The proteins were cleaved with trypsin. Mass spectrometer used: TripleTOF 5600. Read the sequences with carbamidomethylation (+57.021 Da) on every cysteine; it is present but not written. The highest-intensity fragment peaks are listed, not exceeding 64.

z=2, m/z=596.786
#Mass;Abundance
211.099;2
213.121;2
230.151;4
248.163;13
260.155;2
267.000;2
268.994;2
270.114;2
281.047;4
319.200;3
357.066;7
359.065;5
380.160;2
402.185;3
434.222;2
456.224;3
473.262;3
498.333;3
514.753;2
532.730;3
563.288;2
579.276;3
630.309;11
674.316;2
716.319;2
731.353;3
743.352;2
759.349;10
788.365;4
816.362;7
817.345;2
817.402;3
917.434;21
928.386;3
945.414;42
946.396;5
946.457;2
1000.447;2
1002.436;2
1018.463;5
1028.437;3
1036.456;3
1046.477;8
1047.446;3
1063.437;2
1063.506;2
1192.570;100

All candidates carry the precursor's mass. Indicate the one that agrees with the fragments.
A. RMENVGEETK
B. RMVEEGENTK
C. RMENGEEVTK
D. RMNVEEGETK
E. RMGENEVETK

D, namely RMNVEEGETK.

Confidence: 99%
What each peak is: 248.163 -> y2; 434.222 -> y4; 1036.456 -> y9; 402.185 -> b3; 630.309 -> b5; 759.349 -> b6; 816.362 -> b7; 945.414 -> b8; 1046.477 -> b9; 230.151 -> y2-H2O; 1018.463 -> y9-H2O; 928.386 -> b8-NH3; 1028.437 -> b9-H2O; 260.155 -> a2; 731.353 -> a6; 1192.570 -> parent